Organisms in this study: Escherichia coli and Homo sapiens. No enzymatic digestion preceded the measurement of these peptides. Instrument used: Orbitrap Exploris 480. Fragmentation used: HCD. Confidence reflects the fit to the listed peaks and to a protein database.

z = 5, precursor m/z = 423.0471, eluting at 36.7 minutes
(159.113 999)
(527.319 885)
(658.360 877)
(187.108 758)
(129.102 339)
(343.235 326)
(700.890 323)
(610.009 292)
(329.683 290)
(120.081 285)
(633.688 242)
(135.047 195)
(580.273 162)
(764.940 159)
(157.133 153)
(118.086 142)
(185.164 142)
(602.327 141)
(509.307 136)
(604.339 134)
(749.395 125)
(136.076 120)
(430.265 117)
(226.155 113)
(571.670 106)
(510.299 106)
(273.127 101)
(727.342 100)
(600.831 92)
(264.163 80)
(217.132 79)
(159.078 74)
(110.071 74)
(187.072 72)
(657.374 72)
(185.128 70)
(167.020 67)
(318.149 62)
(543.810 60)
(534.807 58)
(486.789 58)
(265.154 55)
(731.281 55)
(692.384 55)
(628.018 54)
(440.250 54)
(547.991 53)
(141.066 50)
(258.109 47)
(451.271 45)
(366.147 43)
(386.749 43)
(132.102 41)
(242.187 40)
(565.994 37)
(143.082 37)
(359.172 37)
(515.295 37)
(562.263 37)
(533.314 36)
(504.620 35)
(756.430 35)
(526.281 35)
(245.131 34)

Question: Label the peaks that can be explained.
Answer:
a2	185.164
y6^2	386.749
y7^2	451.271
y8^2	486.789
y13^3	510.299
y9-18^2	534.807
y9^2	543.810
y14^3	547.991
y15^3	571.670
y10^2	600.831
y16^3	610.009
y17^3	633.688
y11^2	657.374
y12-17^2	692.384
y12^2	700.890
y13-17^2	756.430
y13^2	764.940

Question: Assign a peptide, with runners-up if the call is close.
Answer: VLADALKSINNAEKRGKRQ (confidence 0.99)

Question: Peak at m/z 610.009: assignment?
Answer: At m/z 610.009: y16^3, corresponding to the last 16 residues (DALKSINNAEKRGKRQ), charge 3+.

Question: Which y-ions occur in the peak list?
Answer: y6, y7, y8, y9, y10, y11, y12, y13, y14, y15, y16 and y17.

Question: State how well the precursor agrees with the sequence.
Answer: From the calculated m/z, 423.0467, an error of +1.0 ppm follows.